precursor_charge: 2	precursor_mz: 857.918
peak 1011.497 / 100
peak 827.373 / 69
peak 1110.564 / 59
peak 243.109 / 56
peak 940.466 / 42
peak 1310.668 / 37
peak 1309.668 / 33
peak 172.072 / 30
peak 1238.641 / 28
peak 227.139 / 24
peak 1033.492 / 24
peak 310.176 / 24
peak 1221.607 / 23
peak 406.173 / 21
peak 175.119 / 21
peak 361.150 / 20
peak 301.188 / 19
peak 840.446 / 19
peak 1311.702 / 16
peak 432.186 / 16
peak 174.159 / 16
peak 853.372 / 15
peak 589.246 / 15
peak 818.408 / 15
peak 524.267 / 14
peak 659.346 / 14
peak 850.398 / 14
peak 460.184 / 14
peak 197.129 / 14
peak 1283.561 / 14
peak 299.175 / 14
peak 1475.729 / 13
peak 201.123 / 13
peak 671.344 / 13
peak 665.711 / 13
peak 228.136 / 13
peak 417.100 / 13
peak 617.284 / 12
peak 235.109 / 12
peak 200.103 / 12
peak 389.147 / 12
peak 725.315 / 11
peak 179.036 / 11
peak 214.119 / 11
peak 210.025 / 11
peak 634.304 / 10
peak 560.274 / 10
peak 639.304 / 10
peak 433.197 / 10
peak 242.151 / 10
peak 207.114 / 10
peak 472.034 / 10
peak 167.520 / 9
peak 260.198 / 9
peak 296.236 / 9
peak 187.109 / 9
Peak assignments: y2 +YK = 310.176, y4 +DV = 524.267, y5 +D = 639.304, y7 +ST = 827.373, y8 +I = 940.466, y9 +A = 1011.497, y10 +V = 1110.564, y11 +Q = 1238.641, y12 +A = 1309.668, b2 +GN = 172.072, b3 +A = 243.109, b4 +Y = 406.173, y11-NH3 = 1221.607, b4-NH3 = 389.147, b5-NH3 = 460.184, int(AQ) = 200.103, int(IS) = 201.123, int(AY-CO) = 207.114, int(QV) = 228.136, int(AY) = 235.109, y12 M+1 = 1310.668
Proposed sequence: GNAYAQVAISTDDVYK - near certain, 99%
Modified residues: none
Chemical formula: C75H115N19O27
Calculated monoisotopic mass: 1713.8210 Da
Intensity explained: 57%
Bond coverage: 11 of 15
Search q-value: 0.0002
Residues the ladder does not order: G1-N2, S10-T11, D13-V14, Y15-K16

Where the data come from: Species sampled: Nicotiana benthamiana. Experimental condition: material: leaf; treatment: biotin labelling; time: 2 h; extract: streptavidin enrichment of biotinylated proteins. enzyme=trypsin. Mass spectrometer Q Exactive, fragmentation HCD.